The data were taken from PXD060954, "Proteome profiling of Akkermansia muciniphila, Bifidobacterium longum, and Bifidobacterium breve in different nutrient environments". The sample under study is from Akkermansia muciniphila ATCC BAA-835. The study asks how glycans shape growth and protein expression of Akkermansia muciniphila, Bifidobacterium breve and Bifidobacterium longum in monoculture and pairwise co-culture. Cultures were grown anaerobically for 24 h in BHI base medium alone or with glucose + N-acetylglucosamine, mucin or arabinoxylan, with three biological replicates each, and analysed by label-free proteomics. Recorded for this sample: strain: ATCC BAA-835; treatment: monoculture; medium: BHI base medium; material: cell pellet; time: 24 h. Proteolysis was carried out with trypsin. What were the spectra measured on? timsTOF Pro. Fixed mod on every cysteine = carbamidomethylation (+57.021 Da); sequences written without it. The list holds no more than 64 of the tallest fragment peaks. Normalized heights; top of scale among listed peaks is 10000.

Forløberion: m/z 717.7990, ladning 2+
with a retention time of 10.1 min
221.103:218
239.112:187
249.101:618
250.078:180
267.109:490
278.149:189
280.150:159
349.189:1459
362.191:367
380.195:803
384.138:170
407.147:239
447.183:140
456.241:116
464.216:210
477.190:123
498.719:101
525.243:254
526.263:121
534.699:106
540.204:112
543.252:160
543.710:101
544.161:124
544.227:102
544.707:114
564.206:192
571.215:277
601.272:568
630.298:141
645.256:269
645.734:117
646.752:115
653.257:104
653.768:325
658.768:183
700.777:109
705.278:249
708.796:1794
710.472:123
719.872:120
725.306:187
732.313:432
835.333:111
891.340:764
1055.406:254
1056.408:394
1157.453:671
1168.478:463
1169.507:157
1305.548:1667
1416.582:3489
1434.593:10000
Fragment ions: a2 at 239.112 | b2-H2O at 249.101 | b2 at 267.109 | y2 at 278.149 | y3 at 349.189 | b3 at 380.195 | y4-NH3 at 447.183 | y4 at 464.216 | b7-H2O(2+) at 477.190 | b4-H2O at 525.243 | b8-H2O(2+) at 534.699 | b4 at 543.252 | b8(2+) at 543.710 | internal CMHD at 544.161 | y5 at 601.272 | precursor-H2O(2+) at 708.796 | y6 at 732.313 | y8 at 1055.406 | b9 at 1157.453 | y9 at 1168.478 | y10 at 1305.548 | precursor at 1434.593
Matches:
1. EHLYCMHDAMK (confidence 0.99)
PTMs: only the fixed ones
Molecular formula: C60H91N17O18S3
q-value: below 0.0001
Protein: YD repeat protein (Amuc_1143, B2UR84)
Organism: Akkermansia muciniphila